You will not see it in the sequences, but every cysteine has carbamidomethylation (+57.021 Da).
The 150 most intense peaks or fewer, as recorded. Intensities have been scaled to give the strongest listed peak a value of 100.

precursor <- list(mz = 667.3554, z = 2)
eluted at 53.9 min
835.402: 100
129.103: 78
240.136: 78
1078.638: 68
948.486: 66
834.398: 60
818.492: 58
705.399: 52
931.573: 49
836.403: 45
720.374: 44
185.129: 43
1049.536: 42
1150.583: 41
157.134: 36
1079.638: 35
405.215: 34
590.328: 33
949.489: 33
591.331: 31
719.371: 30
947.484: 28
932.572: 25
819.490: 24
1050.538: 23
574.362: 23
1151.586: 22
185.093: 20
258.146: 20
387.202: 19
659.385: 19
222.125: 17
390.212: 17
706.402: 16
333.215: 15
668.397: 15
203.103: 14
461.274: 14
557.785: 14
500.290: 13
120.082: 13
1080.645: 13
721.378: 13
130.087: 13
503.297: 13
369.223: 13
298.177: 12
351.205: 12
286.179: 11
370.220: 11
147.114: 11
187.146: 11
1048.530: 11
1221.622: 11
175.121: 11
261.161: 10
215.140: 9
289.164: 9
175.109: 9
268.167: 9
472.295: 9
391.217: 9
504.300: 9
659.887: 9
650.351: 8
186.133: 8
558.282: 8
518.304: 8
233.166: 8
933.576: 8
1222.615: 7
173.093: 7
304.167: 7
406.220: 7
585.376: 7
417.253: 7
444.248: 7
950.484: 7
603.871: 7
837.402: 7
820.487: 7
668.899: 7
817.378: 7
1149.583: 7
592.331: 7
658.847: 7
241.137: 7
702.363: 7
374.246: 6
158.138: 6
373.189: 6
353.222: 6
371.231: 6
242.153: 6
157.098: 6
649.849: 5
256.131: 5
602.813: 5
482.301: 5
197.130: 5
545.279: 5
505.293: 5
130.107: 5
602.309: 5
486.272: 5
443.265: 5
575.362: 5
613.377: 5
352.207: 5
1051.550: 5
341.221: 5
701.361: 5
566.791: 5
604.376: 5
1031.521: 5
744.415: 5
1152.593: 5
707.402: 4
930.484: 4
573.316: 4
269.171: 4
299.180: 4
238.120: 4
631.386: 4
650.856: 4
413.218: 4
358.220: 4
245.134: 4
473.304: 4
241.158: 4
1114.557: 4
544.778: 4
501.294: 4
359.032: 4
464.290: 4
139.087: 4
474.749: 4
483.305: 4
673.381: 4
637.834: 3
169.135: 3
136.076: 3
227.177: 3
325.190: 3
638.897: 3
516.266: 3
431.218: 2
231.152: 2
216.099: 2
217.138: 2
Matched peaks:
y1 175.12
y2 289.16
y3 390.21
y4 503.30
y5 590.33
y6 719.37
y7 834.40
y8 947.48
y9 1048.53
y10 1149.58
b2 185.13
b3 286.18
y3-NH3 373.19
y4-NH3 486.27
y6-H2O 701.36
y7-NH3 817.38
b3-H2O 268.17
b5-H2O 482.30
a2 157.13
precursor-NH3++ 658.85
int TTLD 431.22
a2 13C 158.14
b2 13C 186.13
y3 13C 391.22
b5-H2O 13C 483.31
y4 13C 504.30
Matches:
1. LATTLDESLTNR (99%)
Modified residues: none; Theoretical neutral mass: 1332.6885 Da; Share of listed intensity explained: 18%; Bonds covered: 10 of 11; From protein: N-alpha-acetyltransferase 15, NatA auxiliary subunit (NAA15, Q9BXJ9); Organism: Homo sapiens; Observed mass: 1332.696 Da

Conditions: Sample species: Homo sapiens. Fragment ions were generated by HCD.